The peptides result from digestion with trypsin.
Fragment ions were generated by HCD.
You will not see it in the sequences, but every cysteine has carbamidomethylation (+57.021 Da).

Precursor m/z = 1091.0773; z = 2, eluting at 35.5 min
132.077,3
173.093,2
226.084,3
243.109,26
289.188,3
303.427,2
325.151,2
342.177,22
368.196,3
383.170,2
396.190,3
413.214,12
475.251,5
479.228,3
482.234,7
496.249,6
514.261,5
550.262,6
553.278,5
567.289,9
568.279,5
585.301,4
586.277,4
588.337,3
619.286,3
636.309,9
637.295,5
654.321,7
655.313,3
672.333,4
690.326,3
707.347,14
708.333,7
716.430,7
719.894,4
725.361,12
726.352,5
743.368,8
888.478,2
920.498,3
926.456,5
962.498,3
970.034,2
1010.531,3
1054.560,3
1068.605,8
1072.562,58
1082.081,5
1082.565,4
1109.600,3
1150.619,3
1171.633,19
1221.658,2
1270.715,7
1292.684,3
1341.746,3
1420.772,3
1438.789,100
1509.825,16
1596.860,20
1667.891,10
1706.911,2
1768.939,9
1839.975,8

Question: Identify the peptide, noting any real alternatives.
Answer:
#1 NQVATASAPAVVPSGDKIGEAAK - 99%

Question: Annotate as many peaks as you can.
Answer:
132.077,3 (unassigned)
173.093,2 (int. AT)
226.084,3 (b2-NH3)
243.109,26 (b2)
289.188,3 (y3)
303.427,2 (unassigned)
325.151,2 (b3-NH3)
342.177,22 (b3)
368.196,3 (unassigned)
383.170,2 (unassigned)
396.190,3 (b4-NH3)
413.214,12 (b4)
475.251,5 (y5)
479.228,3 (unassigned)
482.234,7 (unassigned)
496.249,6 (b5-H2O)
514.261,5 (b5)
550.262,6 (unassigned)
553.278,5 (unassigned)
567.289,9 (b6-H2O)
568.279,5 (b6-NH3)
585.301,4 (b6)
586.277,4 (unassigned)
588.337,3 (y6)
619.286,3 (unassigned)
636.309,9 (unassigned)
637.295,5 (unassigned)
654.321,7 (b7-H2O)
655.313,3 (b7-NH3)
672.333,4 (b7)
690.326,3 (unassigned)
707.347,14 (unassigned)
708.333,7 (unassigned)
716.430,7 (y7)
719.894,4 (y15++)
725.361,12 (b8-H2O)
726.352,5 (b8-NH3)
743.368,8 (b8)
888.478,2 (y9)
920.498,3 (y20++)
926.456,5 (unassigned)
962.498,3 (unassigned)
970.034,2 (y21++)
1010.531,3 (b11)
1054.560,3 (y11-H2O)
1068.605,8 (unassigned)
1072.562,58 (y11)
1082.081,5 (parent-H2O++)
1082.565,4 (parent-NH3++)
1109.600,3 (b12)
1150.619,3 (unassigned)
1171.633,19 (y12)
1221.658,2 (unassigned)
1270.715,7 (y13)
1292.684,3 (unassigned)
1341.746,3 (y14)
1420.772,3 (y15-H2O)
1438.789,100 (y15)
1509.825,16 (y16)
1596.860,20 (y17)
1667.891,10 (y18)
1706.911,2 (b18)
1768.939,9 (y19)
1839.975,8 (y20)